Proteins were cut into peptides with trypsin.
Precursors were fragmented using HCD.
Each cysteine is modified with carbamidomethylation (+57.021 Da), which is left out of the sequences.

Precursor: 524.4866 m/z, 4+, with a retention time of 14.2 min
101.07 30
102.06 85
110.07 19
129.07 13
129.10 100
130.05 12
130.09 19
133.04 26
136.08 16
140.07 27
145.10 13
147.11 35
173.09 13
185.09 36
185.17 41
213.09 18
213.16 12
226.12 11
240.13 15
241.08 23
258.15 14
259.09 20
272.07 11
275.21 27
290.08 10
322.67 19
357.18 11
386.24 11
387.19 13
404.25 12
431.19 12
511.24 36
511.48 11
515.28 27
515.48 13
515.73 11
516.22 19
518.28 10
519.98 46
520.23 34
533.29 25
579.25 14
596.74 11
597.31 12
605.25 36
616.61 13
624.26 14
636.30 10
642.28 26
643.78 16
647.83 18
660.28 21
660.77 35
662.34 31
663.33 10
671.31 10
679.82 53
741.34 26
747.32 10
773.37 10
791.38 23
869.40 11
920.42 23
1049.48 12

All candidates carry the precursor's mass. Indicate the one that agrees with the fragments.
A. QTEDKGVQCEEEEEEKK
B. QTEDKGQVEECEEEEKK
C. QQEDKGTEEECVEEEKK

Answer: A
b and y ions with a match: 10 for A, 8 for B and 5 for C.

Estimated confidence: 90%
Peak annotations: 147.11 -> y1, 275.21 -> y2, 404.25 -> y3, 533.29 -> y4, 662.34 -> y5, 791.38 -> y6, 920.42 -> y7, 1049.48 -> y8, 605.25 -> y9²⁺, 747.32 -> y12²⁺, 129.10 -> y1-H2O, 130.09 -> y1-NH3, 386.24 -> y3-H2O, 515.28 -> y4-H2O, 258.15 -> y4-H2O²⁺, 322.67 -> y5-H2O²⁺, 773.37 -> y6-H2O, 387.19 -> y6-H2O²⁺, 516.22 -> y8-H2O²⁺, 596.74 -> y9-NH3²⁺, 660.28 -> y10-H2O²⁺, 660.77 -> y10-NH3²⁺, 213.09 -> b2-NH3, 642.28 -> b6-NH3, 741.34 -> b7-NH3, 869.40 -> b8-NH3, 579.25 -> b10-H2O²⁺, 643.78 -> b11-H2O²⁺, 101.07 -> a1, 519.98 -> prec-H2O⁴⁺, 520.23 -> prec-NH3⁴⁺, 241.08 -> int EE-H2O, 259.09 -> int EE, 272.07 -> int CE-H2O, 290.08 -> int CE, 102.06 -> imm(E), 133.04 -> imm(C(cam))